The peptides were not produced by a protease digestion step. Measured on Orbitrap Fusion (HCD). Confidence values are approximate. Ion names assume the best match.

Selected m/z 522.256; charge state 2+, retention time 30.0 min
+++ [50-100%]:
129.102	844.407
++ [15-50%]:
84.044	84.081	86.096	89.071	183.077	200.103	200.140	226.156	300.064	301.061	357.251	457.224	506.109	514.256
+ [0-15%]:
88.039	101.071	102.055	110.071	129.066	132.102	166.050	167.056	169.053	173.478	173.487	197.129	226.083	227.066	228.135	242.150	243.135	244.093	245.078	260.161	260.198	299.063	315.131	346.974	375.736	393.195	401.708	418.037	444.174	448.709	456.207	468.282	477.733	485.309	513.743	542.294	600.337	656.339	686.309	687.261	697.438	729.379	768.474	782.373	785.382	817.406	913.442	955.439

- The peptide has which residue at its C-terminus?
  Leucine or isoleucine, symbol L/I.

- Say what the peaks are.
  y1: 132.10
y2: 260.20
y3: 357.25
y4: 485.31
y5: 600.34
y6: 729.38
y7: 844.41
b2: 200.10
b3: 315.13
b4: 444.17
b6: 687.26
y4-NH3: 468.28
y8-NH3: 955.44
y8-H2O²⁺: 477.73
b2-NH3: 183.08
prec-NH3²⁺: 513.74
E-H2O immonium: 84.04
K-NH3 immonium: 84.08
L/I immonium: 86.10
D immonium: 88.04
Q immonium: 101.07
E immonium: 102.06

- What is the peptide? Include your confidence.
  * AQDEDQPKL [0.99]

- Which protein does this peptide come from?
  DmX-like protein 2 (DMXL2, Q8TDJ6), residues 2332 to 2340.